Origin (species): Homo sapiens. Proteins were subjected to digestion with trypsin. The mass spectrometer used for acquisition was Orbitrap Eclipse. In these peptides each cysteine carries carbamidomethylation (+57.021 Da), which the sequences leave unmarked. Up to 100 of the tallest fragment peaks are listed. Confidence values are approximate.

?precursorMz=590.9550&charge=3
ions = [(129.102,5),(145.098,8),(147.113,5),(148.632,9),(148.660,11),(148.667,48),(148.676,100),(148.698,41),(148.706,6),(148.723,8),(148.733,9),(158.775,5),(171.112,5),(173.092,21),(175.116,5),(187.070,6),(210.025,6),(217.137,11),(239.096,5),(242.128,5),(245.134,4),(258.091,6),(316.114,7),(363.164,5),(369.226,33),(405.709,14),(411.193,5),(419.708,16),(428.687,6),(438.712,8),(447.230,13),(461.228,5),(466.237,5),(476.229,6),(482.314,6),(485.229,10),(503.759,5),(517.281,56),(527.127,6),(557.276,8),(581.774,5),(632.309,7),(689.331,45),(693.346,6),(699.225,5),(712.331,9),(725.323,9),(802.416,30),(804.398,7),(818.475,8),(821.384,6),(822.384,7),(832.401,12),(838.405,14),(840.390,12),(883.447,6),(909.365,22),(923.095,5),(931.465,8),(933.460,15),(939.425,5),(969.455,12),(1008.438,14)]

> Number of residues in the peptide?
A total of 15 residues.

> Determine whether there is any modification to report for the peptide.
None to report.

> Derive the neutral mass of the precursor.
The m/z less the proton mass (1.00728), all multiplied by 3, is 1769.843 Da.

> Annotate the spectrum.
147.113,y1+
517.281,y4+
632.309,y5+
689.331,y6+
802.416,y7+
933.460,y8+
725.323,b6+
363.164,b6++
838.405,b7+
419.708,b7++
969.455,b8+
485.229,b8++
129.102,y1-H2O+
821.384,b7-NH3+
411.193,b7-NH3++

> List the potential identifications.
NSKHEELMLGDPCLK (99%)

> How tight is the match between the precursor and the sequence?
Error in ppm: -0.5 (calculated m/z 590.9553).

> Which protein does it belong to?
Bifunctional glutamate/proline--tRNA ligase (EPRS1, P07814), residues 648 to 662.

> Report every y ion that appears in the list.
y1, y4, y5, y6, y7 and y8.